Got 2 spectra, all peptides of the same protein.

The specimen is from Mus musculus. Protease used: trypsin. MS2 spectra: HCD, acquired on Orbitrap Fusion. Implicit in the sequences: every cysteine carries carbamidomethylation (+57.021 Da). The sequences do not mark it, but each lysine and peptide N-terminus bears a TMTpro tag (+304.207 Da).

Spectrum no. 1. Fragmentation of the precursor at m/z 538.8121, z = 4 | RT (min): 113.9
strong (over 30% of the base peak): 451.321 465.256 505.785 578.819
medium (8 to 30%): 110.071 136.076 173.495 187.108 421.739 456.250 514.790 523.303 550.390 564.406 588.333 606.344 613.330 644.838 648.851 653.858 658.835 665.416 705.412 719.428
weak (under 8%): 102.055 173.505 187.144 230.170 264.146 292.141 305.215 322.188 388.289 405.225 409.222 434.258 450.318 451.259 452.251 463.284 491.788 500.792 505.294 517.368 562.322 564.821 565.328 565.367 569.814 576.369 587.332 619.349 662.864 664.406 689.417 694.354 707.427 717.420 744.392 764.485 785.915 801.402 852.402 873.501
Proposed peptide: EATIPGHLNSYTIK
Reliability: secure
Could also be: none close
Interpreted peaks:
  102.055 imm E
  110.071 imm H
  136.076 imm Y
  292.141 internal-PGH
  305.215 cleaved tag
  405.225 internal-IPGH
  434.258 b1
  451.321 y1
  505.294 b2
  505.785 b7++
  562.322 b8++
  564.406 y2
  588.333 b3-H2O
  606.344 b3
  619.349 b9++
  653.858 b10-H2O++
  662.864 b10++
  719.428 b4
  744.392 b11++
  785.915 b12-H2O++
  873.501 b6
Probable co-eluting peptide: SALEHSVQCAVDVK (4+, m/z 538.55): b2 463.284, y2 550.390, b3 576.369, y3 665.416, b4 705.412, y4 764.485

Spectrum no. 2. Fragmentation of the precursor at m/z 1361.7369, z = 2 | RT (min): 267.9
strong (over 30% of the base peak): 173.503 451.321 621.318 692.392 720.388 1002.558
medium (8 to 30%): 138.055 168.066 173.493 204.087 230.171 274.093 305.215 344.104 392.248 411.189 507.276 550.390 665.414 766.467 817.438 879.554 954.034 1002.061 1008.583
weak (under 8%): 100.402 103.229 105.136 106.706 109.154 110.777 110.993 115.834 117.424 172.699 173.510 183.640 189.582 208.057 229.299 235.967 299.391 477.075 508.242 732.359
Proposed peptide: SDNVPPPTDLQFVELTDVK
Reliability: secure
Could also be: none close
Interpreted peaks:
  305.215 cleaved tag
  392.248 b1
  411.189 internal-PPTD
  451.321 y1
  507.276 b2
  508.242 internal-PPPTD
  550.390 y2
  621.318 b3
  665.414 y3
  692.392 a4
  720.388 b4
  766.467 y4
  817.438 b5
  879.554 y5
  1002.061 y15++
  1002.558 y15++ iso1
  1008.583 y6

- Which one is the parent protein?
  Fibronectin (Fn1, P11276).